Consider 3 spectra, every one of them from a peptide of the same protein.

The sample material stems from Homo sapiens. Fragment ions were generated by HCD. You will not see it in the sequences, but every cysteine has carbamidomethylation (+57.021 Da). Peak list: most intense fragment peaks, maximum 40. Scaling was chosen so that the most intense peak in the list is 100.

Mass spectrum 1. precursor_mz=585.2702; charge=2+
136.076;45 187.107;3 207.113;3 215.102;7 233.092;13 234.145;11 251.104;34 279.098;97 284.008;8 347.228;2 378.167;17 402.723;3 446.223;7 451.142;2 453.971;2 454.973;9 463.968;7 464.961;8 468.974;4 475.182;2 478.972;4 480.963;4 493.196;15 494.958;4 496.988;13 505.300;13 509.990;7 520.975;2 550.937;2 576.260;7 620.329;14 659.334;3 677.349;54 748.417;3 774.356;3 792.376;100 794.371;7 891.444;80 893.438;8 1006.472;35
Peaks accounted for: y2 at 234.145; y3 at 347.228; y5 at 505.300; y6 at 620.329; y7 at 677.349; y8 at 792.376; y9 at 891.444; y9(2+) at 446.223; y10 at 1006.472; b2 at 279.098; b3 at 378.167; b4 at 493.196; y7-18 at 659.334; b4-18 at 475.182; a2 at 251.104; int DV-28 at 187.107; int DV at 215.102; imm Y at 136.076
Top candidate: YDVDGN(deam)GTISK
Probability: 0.99

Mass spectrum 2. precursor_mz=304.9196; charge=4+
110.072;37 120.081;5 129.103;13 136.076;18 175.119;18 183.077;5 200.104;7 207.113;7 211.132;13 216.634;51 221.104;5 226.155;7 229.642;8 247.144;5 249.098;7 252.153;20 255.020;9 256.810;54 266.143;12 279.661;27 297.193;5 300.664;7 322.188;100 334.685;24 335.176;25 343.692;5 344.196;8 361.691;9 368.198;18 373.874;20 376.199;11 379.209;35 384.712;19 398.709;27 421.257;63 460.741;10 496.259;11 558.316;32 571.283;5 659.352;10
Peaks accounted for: y1 at 175.119; y2 at 322.188; y3 at 421.257; y3(2+) at 211.132; y4 at 558.316; y4(2+) at 279.661; y5(2+) at 343.692; y6(2+) at 379.209; y7(2+) at 460.741; y8(2+) at 496.259; y9(3+) at 373.874; b2 at 226.155; b3 at 297.193; b6 at 659.352; b7(2+) at 398.709; b7(3+) at 266.143; y5-17(2+) at 335.176; parent-17(4+) at 300.664; int AQ at 200.104; int VF at 247.144; imm H at 110.072; imm F at 120.081; imm Y at 136.076
Top candidate: PKAYAQHVFR
Probability: 0.99

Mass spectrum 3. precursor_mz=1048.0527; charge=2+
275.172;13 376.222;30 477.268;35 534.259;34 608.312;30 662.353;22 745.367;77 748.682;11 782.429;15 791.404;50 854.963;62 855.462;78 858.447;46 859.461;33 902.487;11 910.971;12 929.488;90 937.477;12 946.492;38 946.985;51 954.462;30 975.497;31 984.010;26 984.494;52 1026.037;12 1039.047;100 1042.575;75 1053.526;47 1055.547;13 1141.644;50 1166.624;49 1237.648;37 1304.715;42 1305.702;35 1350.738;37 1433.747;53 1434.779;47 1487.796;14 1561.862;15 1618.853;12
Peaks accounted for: y3 at 275.172; y4 at 376.222; y5 at 477.268; y6 at 608.312; y7 at 745.367; y8 at 858.447; y9 at 929.488; y10 at 1042.575; y11 at 1141.644; y12 at 1304.715; y13 at 1433.747; y14 at 1561.862; y15(2+) at 854.963; b5 at 534.259; b6 at 662.353; b7 at 791.404; b8 at 954.462; b9 at 1053.526; b10 at 1166.624; b11 at 1237.648; b12 at 1350.738; b13 at 1487.796; b14 at 1618.853; b16(2+) at 910.971; b17(2+) at 946.492; b17-18(2+) at 937.477; parent-18(2+) at 1039.047; y15(2+) M+1 at 855.462; b17(2+) M+1 at 946.985
Top candidate: GTLDFKEYVIALHMTTAGK
Probability: 0.99

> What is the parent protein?
Recoverin (RCVRN, P35243).

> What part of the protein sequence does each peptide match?
PKAYAQHVFR (62-71), GTLDFKEYVIALHMTTAGK (79-97), YDVDGNGTISK (109-119).

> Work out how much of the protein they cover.
20% coverage, from 40 of 200 residues.